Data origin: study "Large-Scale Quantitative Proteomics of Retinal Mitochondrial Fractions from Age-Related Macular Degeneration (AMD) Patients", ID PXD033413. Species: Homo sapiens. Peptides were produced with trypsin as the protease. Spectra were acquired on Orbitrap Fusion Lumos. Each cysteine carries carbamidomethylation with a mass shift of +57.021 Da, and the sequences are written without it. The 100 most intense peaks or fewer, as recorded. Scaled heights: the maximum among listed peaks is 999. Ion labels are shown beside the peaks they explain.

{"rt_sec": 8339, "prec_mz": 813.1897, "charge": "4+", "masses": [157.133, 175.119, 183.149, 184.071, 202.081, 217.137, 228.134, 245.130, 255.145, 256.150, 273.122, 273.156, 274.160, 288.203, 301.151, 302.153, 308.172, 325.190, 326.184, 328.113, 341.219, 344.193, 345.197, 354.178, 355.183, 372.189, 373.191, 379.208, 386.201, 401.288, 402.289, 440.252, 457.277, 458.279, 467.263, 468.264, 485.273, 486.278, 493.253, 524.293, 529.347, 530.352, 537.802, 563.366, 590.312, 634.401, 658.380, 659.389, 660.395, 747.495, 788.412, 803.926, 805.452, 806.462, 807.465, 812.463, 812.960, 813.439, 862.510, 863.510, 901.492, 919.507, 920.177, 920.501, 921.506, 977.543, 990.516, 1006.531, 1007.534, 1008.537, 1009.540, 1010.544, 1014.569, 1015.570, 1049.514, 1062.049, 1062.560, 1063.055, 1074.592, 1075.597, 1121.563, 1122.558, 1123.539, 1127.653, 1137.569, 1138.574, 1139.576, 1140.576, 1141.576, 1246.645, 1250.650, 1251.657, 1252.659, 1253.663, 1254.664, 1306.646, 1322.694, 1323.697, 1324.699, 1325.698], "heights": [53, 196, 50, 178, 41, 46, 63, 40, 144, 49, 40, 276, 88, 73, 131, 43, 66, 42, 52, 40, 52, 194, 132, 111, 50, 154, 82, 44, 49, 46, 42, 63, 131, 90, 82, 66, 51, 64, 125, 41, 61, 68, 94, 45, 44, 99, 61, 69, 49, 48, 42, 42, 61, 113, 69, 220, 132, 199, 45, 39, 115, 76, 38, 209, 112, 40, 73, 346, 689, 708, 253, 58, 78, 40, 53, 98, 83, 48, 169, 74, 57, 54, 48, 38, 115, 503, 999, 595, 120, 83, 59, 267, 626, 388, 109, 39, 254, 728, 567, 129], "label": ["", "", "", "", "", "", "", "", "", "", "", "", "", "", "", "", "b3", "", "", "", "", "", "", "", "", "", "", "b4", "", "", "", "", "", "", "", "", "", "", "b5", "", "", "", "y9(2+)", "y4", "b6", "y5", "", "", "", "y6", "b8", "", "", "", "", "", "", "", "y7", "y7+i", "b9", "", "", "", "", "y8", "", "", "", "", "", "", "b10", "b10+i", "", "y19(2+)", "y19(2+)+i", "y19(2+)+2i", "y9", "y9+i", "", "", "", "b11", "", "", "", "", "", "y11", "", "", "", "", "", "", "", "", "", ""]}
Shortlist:
#1 AVHANPPTLLLPVAHMLEVGDPDDLAFLRK | 90%
Molecular formula: C148H237N39O41S; Theoretical neutral mass: 3248.7380 Da; Mass error: -2.6 ppm; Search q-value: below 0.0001; Taxon: Homo sapiens; Precursor neutral mass: 3248.730 Da; Order taken from the database: A1-H3, P7-T8, P12-V19, G20-D21, F27-K30